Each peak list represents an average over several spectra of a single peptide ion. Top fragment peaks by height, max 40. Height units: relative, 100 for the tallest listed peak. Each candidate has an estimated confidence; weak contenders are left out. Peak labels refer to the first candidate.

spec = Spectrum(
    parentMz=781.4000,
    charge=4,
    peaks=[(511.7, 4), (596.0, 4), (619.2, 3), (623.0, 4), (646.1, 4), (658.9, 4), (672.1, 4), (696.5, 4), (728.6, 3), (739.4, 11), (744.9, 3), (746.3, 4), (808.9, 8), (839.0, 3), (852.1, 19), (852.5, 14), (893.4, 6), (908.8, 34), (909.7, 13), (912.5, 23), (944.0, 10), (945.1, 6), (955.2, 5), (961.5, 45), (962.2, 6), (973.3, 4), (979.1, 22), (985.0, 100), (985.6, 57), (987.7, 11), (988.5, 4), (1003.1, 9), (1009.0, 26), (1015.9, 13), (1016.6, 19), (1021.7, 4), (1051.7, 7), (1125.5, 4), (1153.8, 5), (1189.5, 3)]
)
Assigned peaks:
mz,ion
808.9,y13++
852.1,y14++ +S
908.8,y15++ +I
944.0,y16++ +A
987.7,y17++ +S
1015.9,y18++ +G
1051.7,y19++ +A
1153.8,y21++ +GF
912.5,y25+++
961.5,y26+++ +F
985.0,y27+++ +A
746.3,b7
Peptide call: VAAFGYHAGFAGSAISC(cam)LVWAHQLLHPNK - 99%
PTMs: carbamidomethylation on C17
Formula: C145H212N40O36S
Monoisotopic mass: 3121.5709 Da
Intensity explained: 52%
From protein: Saccharopine dehydrogenase [NAD(+), L-lysine-forming] (lys3, Q09694)
Position in protein: 132-160
Species: Schizosaccharomyces pombe

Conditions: The biological material was derived from Schizosaccharomyces pombe. The technique used to fragment the peptides was CID. Fragment masses are of low resolution, good to about 0.5 m/z.